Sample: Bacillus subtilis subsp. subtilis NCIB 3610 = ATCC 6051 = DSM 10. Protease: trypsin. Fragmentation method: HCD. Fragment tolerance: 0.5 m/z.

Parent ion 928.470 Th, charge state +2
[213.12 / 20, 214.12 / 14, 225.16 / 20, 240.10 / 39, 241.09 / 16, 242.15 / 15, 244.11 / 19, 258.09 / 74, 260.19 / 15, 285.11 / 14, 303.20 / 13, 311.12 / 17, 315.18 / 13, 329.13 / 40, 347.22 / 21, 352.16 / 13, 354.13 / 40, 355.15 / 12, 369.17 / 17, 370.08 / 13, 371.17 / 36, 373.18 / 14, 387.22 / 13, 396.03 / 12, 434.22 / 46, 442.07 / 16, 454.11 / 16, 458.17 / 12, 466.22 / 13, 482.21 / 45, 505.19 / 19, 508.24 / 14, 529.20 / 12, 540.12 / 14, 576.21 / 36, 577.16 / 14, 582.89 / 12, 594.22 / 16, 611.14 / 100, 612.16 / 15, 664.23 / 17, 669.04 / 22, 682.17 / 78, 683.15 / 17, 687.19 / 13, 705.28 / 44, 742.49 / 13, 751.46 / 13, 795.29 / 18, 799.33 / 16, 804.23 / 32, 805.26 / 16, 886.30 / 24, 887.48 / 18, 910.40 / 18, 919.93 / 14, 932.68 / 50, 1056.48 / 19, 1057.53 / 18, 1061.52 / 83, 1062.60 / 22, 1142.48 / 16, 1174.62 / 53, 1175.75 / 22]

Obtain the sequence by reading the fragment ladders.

Precursor at m/z 928.470 and 2+, hence neutral mass 1854.925 Da.

y series, reading in from the C-terminus, initial value water plus a proton (19.018):
y2 260.19: +241.17 = a gap that could be K/Q + L/I
y3 347.22: +87.03 = S
y4 434.22: +87.00 = S
y5 505.19: +70.97 = A
y6 576.21: +71.02 = A
y7 705.28: +129.07 = E
y8 804.23: +98.95 = V
y9 932.68: +128.45 = K/Q
y10 1061.52: +128.84 = E
y11 1174.62: +113.10 = L/I
Delta mass, final y ion to intact peptide (MH+): 681.31 = unidentified residues

We read the b series from the N-terminus, starting from a proton (1.007):
b2 225.16: +224.15 = a gap that could be H + S
b3 354.13: +128.97 = E
b4 482.21: +128.08 = K/Q
b5 611.14: +128.93 = E
b6 682.17: +71.03 = A
b7 795.29: +113.12 = L/I

Combined: (224.15 Da)E(K/Q)EALE(K/Q)VEAASS(241.17 Da). These steps give only the mass of each gap. Leu and Ile weigh the same, so both are written L.

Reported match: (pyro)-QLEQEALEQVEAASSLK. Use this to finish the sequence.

(pyro)-QL accounts for the 224.15 gap (calc. 224.116).
LK accounts for the 241.17 gap (calc. 241.179).
Peptide mass: 1854.921 Da (calculated).

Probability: 99%
Fragment annotation: 260.19 [y2 +LK] | 347.22 [y3 +S] | 434.22 [y4 +S] | 505.19 [y5 +A] | 576.21 [y6 +A] | 705.28 [y7 +E] | 804.23 [y8 +V] | 932.68 [y9 +Q] | 1061.52 [y10 +E] | 1174.62 [y11 +L] | 225.16 [b2 +(pyro)-QL] | 354.13 [b3 +E] | 482.21 [b4 +Q] | 611.14 [b5 +E] | 682.17 [b6 +A] | 795.29 [b7 +L] | 594.22 [b5-NH3] | 664.23 [b6-H2O] | 454.11 [a4] | 355.15 [b3 iso1] | 577.16 [y6 iso1] | 612.16 [b5 iso1] | 683.15 [b6 iso1] | 805.26 [y8 iso1] | 1062.60 [y10 iso1] | 1175.75 [y11 iso1]